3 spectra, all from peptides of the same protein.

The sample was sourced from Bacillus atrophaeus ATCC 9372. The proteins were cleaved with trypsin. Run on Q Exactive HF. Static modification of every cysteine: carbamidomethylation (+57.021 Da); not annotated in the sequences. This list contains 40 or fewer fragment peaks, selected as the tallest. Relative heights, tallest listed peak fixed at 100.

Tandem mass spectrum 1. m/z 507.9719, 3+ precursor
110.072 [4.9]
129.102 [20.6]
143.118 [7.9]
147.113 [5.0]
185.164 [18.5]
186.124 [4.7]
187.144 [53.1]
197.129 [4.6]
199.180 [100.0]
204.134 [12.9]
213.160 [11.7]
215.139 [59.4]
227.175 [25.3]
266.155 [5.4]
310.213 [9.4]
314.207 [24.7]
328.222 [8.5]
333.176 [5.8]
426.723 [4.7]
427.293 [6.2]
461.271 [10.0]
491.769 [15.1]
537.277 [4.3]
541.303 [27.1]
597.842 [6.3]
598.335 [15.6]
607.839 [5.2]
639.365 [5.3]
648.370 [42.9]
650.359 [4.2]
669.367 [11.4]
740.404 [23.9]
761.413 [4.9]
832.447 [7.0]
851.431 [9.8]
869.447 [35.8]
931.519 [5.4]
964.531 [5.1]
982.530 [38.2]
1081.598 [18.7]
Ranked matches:
1) LITLVIEAAHKEGK: 0.99
Fragment ions: 147.113 is y1 +K, 204.134 is y2 +G, 333.176 is y3 +E, 461.271 is y4 +K, 598.335 is y5 +H, 669.367 is y6 +A, 740.404 is y7 +A, 869.447 is y8 +E, 982.530 is y9 +I, 491.769 is y9++, 1081.598 is y10 +V, 541.303 is y10++, 597.842 is y11++ +L, 648.370 is y12++ +T, 227.175 is b2 +LI, 328.222 is b3 +T, 129.102 is y1-H2O, 186.124 is y2-H2O, 851.431 is y8-H2O, 639.365 is y12-H2O++, 310.213 is b3-H2O, 199.180 is a2, 185.164 is int. LV-CO, 187.144 is int. IT-CO, 197.129 is int. IT-H2O, 213.160 is int. LV, 215.139 is int. IT, 314.207 is int. TLV, 427.293 is int. ITLV, 110.072 is Imm-H

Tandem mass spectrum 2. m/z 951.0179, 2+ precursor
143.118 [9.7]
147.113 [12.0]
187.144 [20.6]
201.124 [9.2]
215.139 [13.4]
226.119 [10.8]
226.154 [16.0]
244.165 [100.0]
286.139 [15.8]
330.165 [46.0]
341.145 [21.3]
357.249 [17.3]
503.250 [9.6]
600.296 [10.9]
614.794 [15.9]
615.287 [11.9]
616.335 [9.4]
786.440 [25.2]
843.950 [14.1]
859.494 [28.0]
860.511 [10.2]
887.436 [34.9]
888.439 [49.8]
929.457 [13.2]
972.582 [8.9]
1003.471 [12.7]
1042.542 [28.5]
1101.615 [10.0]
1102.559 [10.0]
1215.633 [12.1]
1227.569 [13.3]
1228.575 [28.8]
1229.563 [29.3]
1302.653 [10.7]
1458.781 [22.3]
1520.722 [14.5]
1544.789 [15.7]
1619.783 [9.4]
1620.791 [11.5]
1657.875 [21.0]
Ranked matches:
1) TLDIGGDKELPYLELPK: 0.99
Fragment ions: 147.113 is y1 +K, 244.165 is y2 +P, 357.249 is y3 +L, 859.494 is y7, 972.582 is y8 +L, 1101.615 is y9 +E, 1458.781 is y13, 786.440 is y14++ +I, 843.950 is y15++ +D, 215.139 is b2 +TL, 330.165 is b3 +D, 929.457 is b9, 1042.542 is b10 +L, 1302.653 is b12 +PY, 1544.789 is b14 +LE, 1657.875 is b15 +L, 226.154 is y2-H2O, 187.144 is a2, 286.139 is int. DIG, 503.250 is int. ELPY, 616.335 is int. PYLEL

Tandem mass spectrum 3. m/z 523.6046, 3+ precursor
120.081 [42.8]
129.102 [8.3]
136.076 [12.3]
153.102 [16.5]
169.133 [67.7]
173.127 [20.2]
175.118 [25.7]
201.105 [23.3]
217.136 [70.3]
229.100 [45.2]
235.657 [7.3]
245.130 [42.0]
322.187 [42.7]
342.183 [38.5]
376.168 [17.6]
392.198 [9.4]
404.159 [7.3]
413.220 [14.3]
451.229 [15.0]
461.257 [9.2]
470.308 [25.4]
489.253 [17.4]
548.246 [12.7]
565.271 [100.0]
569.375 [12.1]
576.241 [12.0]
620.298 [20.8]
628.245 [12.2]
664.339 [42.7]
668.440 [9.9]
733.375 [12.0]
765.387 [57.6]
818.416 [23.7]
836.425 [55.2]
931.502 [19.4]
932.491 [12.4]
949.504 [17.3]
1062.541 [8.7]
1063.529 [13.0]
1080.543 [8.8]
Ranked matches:
1) IMFPMIATVNEFR: 0.99
Fragment ions: 175.118 is y1 +R, 322.187 is y2 +F, 451.229 is y3 +E, 565.271 is y4 +N, 664.339 is y5 +V, 765.387 is y6 +T, 836.425 is y7 +A, 949.504 is y8 +I, 1080.543 is y9 +M, 245.130 is b2 +IM, 392.198 is b3 +F, 489.253 is b4 +P, 620.298 is b5 +M, 733.375 is b6 +I, 548.246 is y4-NH3, 818.416 is y7-H2O, 931.502 is y8-H2O, 1062.541 is y9-H2O, 1063.529 is y9-NH3, 217.136 is a2, 461.257 is a4, 201.105 is int. PM-CO, 229.100 is int. PM, 342.183 is int. PMI, 376.168 is int. MFP, 413.220 is int. PMIA, 120.081 is Imm-F

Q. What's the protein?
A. Phosphoenolpyruvate-protein phosphotransferase (BATR1942_04720, A0ABM5LVL8).

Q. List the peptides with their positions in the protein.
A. TLDIGGDKELPYLELPK (333-349), IMFPMIATVNEFR (388-400), LITLVIEAAHKEGK (484-497).

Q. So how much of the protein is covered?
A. They account for 44 of the protein's 571 residues (8%).